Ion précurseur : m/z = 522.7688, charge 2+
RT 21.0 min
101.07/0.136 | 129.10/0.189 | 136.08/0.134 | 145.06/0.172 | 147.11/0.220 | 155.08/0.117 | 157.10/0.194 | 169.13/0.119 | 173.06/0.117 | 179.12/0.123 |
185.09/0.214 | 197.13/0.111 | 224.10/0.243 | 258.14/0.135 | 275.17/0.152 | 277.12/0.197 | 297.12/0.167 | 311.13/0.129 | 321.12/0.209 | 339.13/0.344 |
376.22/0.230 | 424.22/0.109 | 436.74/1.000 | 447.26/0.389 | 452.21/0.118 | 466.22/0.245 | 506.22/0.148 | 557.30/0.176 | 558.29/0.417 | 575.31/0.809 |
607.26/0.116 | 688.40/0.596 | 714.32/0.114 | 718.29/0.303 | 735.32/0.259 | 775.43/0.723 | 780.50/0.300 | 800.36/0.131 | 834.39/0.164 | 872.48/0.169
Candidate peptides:
#1 DGPSIQATQK [99%]
Calculated mass: 1043.5247 Da | Share of listed intensity explained: 67% | Backbone bonds with an ion: 8 of 9 | Organism: Homo sapiens | Precursor neutral mass: 1043.523 Da
Explained peaks:
- 147.11: y(1)
- 275.17: y(2)
- 376.22: y(3)
- 447.26: y(4)
- 575.31: y(5)
- 688.40: y(6)
- 775.43: y(7)
- 872.48: y(8)
- 436.74: y(8)^2+
- 173.06: b(2)
- 129.10: y(1)-H2O
- 258.14: y(2)-NH3
- 557.30: y(5)-H2O
- 558.29: y(5)-NH3
- 339.13: b(4)-H2O
- 452.21: b(5)-H2O
- 145.06: a(2)
- 155.08: GP internal
- 157.10: PS-CO internal
- 185.09: PS internal
- 101.07: immonium Q

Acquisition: Sample species: Homo sapiens. Conditions of this sample: extract: whole proteome; method: triplex SILAC (light/medium/heavy), basic reversed-phase fractionation, Q Exactive; silac mix: light lenalidomide 1 uM, medium lenalidomide 10 uM, heavy DMSO; fraction: 08. Enzymatic digestion was performed using trypsin. The fragmentation method was HCD.